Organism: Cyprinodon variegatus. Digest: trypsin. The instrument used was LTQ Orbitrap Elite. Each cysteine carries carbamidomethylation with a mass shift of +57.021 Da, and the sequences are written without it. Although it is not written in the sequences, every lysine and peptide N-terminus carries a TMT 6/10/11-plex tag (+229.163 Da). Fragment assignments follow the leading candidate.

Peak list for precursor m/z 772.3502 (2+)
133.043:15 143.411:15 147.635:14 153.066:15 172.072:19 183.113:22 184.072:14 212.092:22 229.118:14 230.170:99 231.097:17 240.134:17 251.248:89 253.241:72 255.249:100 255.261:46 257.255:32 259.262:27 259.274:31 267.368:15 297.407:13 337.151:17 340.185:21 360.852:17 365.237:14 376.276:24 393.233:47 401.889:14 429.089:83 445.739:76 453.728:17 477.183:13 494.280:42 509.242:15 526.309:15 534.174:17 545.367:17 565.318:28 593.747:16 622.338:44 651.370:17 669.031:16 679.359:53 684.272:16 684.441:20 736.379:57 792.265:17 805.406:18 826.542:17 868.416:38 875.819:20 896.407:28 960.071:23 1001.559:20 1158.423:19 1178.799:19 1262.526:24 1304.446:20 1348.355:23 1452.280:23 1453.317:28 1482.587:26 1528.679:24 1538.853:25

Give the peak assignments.
133.043 -> immonium C(cam); 229.118 -> y2-NH3; 230.170 -> tag ion; 365.237 -> a1; 393.233 -> b1; 494.280 -> b2; 565.318 -> b3; 622.338 -> b4; 679.359 -> b5; 736.379 -> b6; 868.416 -> a7; 896.407 -> b7

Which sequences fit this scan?
YTAGGGCTEDGNL
Probability correct: 0.99
Alternatives: nothing close

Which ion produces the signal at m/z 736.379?
For m/z 736.379, the assignment is b6: the first 6 residues (YTAGGG), charge 1+.